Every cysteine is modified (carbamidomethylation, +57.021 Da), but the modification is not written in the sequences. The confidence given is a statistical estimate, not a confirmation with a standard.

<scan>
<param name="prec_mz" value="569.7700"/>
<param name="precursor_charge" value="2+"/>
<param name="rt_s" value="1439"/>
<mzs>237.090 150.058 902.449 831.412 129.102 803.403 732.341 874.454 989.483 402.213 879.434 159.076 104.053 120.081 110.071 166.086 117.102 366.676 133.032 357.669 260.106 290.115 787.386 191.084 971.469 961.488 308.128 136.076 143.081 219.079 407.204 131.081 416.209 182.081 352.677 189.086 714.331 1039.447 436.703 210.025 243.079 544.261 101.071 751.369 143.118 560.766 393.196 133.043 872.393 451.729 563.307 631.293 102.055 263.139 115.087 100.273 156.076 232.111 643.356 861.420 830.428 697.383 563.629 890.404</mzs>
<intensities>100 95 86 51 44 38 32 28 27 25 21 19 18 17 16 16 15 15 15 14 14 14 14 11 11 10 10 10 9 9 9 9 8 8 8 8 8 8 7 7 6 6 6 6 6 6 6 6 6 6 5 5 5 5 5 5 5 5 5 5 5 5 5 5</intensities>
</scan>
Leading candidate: VCQRSTVASM (0.99)
Calculated monoisotopic mass: 1137.5271 Da; Matched intensity: 66%; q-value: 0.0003; Precursor neutral mass: 1137.525 Da; Order taken from the database: V1-C2
What each peak is:
m/z 150.058: y_1
m/z 237.090: y_2
m/z 308.128: y_3
m/z 751.369: y_7
m/z 879.434: y_8
m/z 260.106: b_2
m/z 544.261: b_4
m/z 631.293: b_5
m/z 732.341: b_6
m/z 366.676: b_6²⁺
m/z 831.412: b_7
m/z 416.209: b_7²⁺
m/z 902.449: b_8
m/z 451.729: b_8²⁺
m/z 989.483: b_9
m/z 219.079: y_2-H2O
m/z 290.115: y_3-H2O
m/z 861.420: y_8-H2O
m/z 714.331: b_6-H2O
m/z 357.669: b_6-H2O²⁺
m/z 407.204: b_7-H2O²⁺
m/z 971.469: b_9-H2O
m/z 232.111: a_2
m/z 874.454: a_8
m/z 961.488: a_9
m/z 560.766: p-H2O²⁺
m/z 131.081: int AS-CO
m/z 159.076: int AS
m/z 189.086: int ST
m/z 101.071: immonium Q
m/z 104.053: immonium M
m/z 133.043: immonium C(cam)

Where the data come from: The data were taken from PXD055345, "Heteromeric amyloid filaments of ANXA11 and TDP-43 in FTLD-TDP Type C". The sample was obtained from Homo sapiens. Sample conditions: material: prefrontal cortex, sarkosyl-insoluble filament extract; clinical group: FTLD-TDP type C; extract: sarkosyl-insoluble, chymotrypsin digest; fraction: 3. Enzymatic digestion was performed using chymotrypsin. Fragment spectra were generated by HCD and measured on Q Exactive Plus.